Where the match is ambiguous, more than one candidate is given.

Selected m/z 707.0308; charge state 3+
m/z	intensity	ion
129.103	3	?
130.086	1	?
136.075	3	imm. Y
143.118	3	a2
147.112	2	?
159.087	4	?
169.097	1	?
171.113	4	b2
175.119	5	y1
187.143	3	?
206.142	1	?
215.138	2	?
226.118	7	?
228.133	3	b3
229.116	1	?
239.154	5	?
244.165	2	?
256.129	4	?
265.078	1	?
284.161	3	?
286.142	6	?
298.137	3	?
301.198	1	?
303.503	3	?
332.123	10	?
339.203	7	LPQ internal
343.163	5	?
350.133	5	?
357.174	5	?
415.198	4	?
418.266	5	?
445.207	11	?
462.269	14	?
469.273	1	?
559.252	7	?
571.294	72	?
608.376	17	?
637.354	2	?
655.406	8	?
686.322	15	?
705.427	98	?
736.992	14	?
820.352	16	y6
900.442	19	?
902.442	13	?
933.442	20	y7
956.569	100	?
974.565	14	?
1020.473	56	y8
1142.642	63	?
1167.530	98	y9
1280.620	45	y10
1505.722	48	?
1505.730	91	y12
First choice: VAGTTALPQLFSLGYHQC[Carbamidomethyl]R
Match probability: 99%
Also possible: n/a
Explained intensity: 37%; Bond coverage: 9 of 18; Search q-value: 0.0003; Stretches of unproven order: V1-A2, T4-L7, P8-Q9, G14-C18

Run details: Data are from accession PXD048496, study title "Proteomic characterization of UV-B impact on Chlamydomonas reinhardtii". Sample: Chlamydomonas reinhardtii. Experimental condition: material: cells, membrane-enriched pellet; treatment: control (UV-B blocked); time: 16 h; medium: High Salt Medium. The protein sample was treated with trypsin for digestion. The experiment used Q Exactive HF as its mass spectrometer.